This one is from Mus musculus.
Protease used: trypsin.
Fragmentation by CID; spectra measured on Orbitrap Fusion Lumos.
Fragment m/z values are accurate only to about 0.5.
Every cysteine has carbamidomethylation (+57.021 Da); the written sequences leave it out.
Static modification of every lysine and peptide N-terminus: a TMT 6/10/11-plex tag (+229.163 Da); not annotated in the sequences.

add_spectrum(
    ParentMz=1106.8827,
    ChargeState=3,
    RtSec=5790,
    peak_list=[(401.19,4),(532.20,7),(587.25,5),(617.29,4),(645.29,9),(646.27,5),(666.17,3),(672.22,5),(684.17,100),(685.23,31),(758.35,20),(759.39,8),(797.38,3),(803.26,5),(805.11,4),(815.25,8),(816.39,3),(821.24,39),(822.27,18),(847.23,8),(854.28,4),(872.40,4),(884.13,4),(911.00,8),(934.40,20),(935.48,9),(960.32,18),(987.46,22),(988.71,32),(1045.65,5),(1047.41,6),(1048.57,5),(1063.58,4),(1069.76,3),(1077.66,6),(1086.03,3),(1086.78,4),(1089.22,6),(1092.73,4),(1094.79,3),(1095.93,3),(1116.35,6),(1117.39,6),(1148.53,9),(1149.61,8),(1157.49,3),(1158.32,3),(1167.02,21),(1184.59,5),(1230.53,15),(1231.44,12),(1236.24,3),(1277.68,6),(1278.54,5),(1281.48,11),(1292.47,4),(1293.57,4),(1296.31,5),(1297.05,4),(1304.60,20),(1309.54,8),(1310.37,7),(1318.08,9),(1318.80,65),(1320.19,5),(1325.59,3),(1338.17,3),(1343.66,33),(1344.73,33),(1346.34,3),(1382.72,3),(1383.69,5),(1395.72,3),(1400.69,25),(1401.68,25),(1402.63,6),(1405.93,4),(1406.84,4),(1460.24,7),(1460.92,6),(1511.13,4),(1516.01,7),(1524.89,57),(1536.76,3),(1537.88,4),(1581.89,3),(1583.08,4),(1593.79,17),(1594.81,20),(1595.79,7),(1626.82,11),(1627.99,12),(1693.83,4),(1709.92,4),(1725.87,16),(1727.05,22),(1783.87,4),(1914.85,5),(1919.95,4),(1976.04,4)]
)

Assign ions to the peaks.
401.19 -> y3, 587.25 -> y5, 684.17 -> y6, 821.24 -> y7, 934.40 -> y8, 1047.41 -> y9, 1148.53 -> y10, 1277.68 -> y11, 1536.76 -> y13, 1593.79 -> y14, 847.23 -> y15++, 960.32 -> y17++, 1976.04 -> y18, 988.71 -> y18++, 1167.02 -> y21++, 1281.48 -> y24++, 532.20 -> b3, 645.29 -> b4, 758.35 -> b5, 872.40 -> b7, 987.46 -> b8, 1230.53 -> b10, 1343.66 -> b11, 1400.69 -> b12, 1626.82 -> b14, 1725.87 -> b15, 1086.03 -> b19++, 1318.08 -> b23++, 666.17 -> y6-H2O, 803.26 -> y7-H2O, 1325.59 -> b11-H2O, 1382.72 -> b12-H2O, 1383.69 -> b12-NH3, 617.29 -> a4, 646.27 -> b4 M+1, 685.23 -> y6 M+1, 759.39 -> b5 M+1, 822.27 -> y7 M+1, 935.48 -> y8 M+1, 1048.57 -> y9 M+1, 1149.61 -> y10 M+1, 1231.44 -> b10 M+1, 1278.54 -> y11 M+1, 1344.73 -> b11 M+1, 1401.68 -> b12 M+1, 1594.81 -> y14 M+1, 1627.99 -> b14 M+1

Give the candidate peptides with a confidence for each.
{"GMNLLGGDENLGPEVGMQETLLHPGEEPR": 0.99}

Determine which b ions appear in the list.
b3, b4, b5, b7, b8, b10, b11, b12, b14, b15, b19 and b23.

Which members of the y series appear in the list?
y3, y5, y6, y7, y8, y9, y10, y11, y13, y14, y15, y17, y18, y21 and y24.

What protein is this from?
Protein SON (Son, Q9QX47), residues 1515 to 1543.